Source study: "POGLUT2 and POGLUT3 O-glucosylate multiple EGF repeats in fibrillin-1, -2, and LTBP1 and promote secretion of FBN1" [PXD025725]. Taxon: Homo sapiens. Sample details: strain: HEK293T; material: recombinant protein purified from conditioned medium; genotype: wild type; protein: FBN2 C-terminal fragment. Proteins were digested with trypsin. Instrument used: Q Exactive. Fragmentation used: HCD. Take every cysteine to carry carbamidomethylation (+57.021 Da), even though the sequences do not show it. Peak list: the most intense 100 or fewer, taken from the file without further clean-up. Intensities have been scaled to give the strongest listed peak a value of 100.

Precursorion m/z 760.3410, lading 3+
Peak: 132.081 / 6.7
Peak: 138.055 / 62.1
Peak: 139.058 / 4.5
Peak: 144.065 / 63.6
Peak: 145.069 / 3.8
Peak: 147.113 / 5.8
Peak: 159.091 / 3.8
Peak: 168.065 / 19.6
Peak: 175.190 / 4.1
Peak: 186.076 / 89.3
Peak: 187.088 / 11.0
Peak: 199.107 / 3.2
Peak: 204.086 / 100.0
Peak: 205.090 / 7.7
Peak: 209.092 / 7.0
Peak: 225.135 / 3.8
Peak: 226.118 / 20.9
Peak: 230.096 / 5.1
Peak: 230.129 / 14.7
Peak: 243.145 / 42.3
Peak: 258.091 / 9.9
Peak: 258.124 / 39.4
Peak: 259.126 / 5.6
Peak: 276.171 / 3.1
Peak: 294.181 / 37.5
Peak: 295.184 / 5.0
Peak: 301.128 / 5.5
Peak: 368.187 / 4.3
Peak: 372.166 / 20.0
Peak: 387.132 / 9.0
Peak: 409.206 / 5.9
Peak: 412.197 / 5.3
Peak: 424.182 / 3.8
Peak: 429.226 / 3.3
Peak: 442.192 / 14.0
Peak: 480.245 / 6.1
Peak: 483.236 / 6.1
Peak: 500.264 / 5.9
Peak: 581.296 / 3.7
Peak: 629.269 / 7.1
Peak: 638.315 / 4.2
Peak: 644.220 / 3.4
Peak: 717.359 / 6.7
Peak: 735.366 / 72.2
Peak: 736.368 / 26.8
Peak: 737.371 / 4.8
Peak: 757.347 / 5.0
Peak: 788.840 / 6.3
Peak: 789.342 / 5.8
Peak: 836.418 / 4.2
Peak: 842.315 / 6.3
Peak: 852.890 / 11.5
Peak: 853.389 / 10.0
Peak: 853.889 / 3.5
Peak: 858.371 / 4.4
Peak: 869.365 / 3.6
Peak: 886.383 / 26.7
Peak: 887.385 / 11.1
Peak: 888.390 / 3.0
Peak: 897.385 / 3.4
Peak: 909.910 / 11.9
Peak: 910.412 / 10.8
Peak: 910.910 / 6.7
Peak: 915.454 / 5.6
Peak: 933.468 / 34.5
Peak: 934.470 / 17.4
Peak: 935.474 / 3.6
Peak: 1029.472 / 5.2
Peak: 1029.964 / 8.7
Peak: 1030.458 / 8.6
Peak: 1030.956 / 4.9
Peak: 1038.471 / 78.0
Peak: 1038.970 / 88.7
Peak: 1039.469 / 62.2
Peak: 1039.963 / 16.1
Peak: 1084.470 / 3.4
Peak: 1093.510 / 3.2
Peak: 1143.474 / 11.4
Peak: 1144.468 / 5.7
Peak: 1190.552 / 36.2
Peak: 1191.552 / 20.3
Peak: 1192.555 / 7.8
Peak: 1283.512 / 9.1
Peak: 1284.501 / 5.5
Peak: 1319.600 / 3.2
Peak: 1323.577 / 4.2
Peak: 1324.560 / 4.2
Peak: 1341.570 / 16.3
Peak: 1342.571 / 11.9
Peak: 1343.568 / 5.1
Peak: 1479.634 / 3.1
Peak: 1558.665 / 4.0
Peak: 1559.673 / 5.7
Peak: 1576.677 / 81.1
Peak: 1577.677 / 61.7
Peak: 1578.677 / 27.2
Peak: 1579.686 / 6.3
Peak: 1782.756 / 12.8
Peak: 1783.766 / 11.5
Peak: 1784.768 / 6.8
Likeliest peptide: AWNKPCEPCPTPGTADFK, carrying O-linked sugar of composition HexNAc1 (+203.079 Da) at an undetermined site (probable)
Fragment matches: 138.055 ox HexNAc fragment, 139.058 ox HexNAc fragment+i, 144.065 ox HexNAc fragment, 145.069 ox HexNAc fragment+i, 147.113 y1, 159.091 imm W, 168.065 ox HexNAc-2H2O, 186.076 ox HexNAc-H2O, 199.107 PT internal, 204.086 ox HexNAc, 205.090 ox HexNAc+i, 230.096 PC-CO internal, 230.129 a2, 243.145 NK internal, 258.091 PC internal, 258.124 b2, 259.126 b2+i, 276.171 y2-H2O, 294.181 y2, 295.184 y2+i, 301.128 WN internal, 368.187 y7^2, 372.166 b3, 387.132 PCE internal, 409.206 y3, 429.226 WNK internal, 442.192 PGTAD internal, 480.245 y4, 483.236 b4-NH3, 500.264 b4, 581.296 y5, 638.315 y6, 644.220 PCEPC internal, 717.359 y7-H2O, 735.366 y7, 736.368 y7+i, 737.371 y7+2i, 757.347 b6, 788.840 y14^2, 789.342 y14^2+i, 836.418 y8, 852.890 y15^2, 853.389 y15^2+i, 853.889 y15^2+2i, 869.365 b7-NH3, 886.383 b7, 887.385 b7+i, 888.390 b7+2i, 909.910 y16^2, 910.412 y16^2+i, 910.910 y16^2+2i, 915.454 y9-H2O, 933.468 y9, 934.470 y9+i, 935.474 y9+2i, 1038.471 Y0^2, 1038.970 Y0^2+i, 1039.469 Y0^2+2i, 1039.963 Y0^2+3i, 1093.510 y10, 1143.474 b9, 1144.468 b9+i, 1190.552 y11, 1191.552 y11+i, 1192.555 y11+2i, 1319.600 y12, 1323.577 b11-H2O, 1324.560 b11-NH3, 1341.570 b11, 1342.571 b11+i, 1343.568 b11+2i, 1479.634 y13, 1558.665 y14-H2O, 1559.673 y14-H2O+i, 1576.677 y14, 1577.677 y14+i, 1578.677 y14+2i, 1579.686 y14+3i, 1782.756 b16, 1783.766 b16+i, 1784.768 b16+2i